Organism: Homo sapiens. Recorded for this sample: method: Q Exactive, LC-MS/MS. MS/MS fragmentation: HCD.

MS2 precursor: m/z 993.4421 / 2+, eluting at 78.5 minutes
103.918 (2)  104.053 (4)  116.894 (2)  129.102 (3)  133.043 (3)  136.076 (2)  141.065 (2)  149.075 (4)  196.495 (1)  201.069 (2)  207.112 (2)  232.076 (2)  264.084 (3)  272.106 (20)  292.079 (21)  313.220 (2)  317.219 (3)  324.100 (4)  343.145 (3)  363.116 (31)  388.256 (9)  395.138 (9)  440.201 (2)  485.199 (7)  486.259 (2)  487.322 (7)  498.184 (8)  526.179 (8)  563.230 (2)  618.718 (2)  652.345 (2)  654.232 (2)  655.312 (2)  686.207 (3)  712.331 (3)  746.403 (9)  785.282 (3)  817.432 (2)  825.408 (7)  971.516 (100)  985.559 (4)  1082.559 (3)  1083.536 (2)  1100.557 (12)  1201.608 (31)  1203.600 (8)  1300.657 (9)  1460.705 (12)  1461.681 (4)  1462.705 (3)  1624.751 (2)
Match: MC[+57.0215]AYC[+57.0215]VTEPGAGSDVAGIK (99%)
Mods: carbamidomethylation on C2 and carbamidomethylation on C5; Chemical formula: C82H132N22O29S3; Calculated mass: 1984.8693 Da; Mass error: +0.2 ppm; Intensity explained: 76%; Cleavages seen: 12 of 18
Annotated peaks: imm(M) at 104.053; y1-H2O at 129.102; imm(C(cam)) at 133.043; imm(Y) at 136.076; internal C[+57.0215]A at 232.076; a2 at 264.084; b2 at 292.079; y3 at 317.219; internal YC[+57.0215] at 324.100; b3 at 363.116; y4 at 388.256; internal C[+57.0215]AY at 395.138; internal PGAGSD at 485.199; y11^2+ at 486.259; y5 at 487.322; a4 at 498.184; b4 at 526.179; b5 at 686.207; y8 at 746.403; b6 at 785.282; y9 at 817.432; y11 at 971.516; y12-H2O at 1082.559; y12-NH3 at 1083.536; y12 at 1100.557; y13 at 1201.608; y15 at 1460.705